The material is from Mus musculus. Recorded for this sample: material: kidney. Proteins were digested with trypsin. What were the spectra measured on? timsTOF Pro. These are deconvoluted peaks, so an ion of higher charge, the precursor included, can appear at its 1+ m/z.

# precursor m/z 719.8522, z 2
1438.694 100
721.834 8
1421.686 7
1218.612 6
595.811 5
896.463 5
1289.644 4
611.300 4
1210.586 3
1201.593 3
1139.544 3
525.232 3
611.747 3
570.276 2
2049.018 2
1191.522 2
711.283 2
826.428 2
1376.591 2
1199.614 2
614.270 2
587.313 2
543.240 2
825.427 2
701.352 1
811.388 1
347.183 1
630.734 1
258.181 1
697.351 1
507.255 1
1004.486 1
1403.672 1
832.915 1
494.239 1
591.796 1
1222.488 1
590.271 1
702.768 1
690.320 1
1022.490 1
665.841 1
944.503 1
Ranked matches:
* EVANEAK(+86.04)YLC(+57.02)R (0.40)
* something unlisted (0.60)
Ions assigned:
* 525.232 = b5-H2O
* 543.240 = b5
* 570.276 = y8++
* 611.300 = y4
* 614.270 = b6
* 811.388 = b7-NH3
* 825.427 = y5
* 896.463 = y6
* 1139.544 = y8
* 1210.586 = y9
* 1438.694 = precursor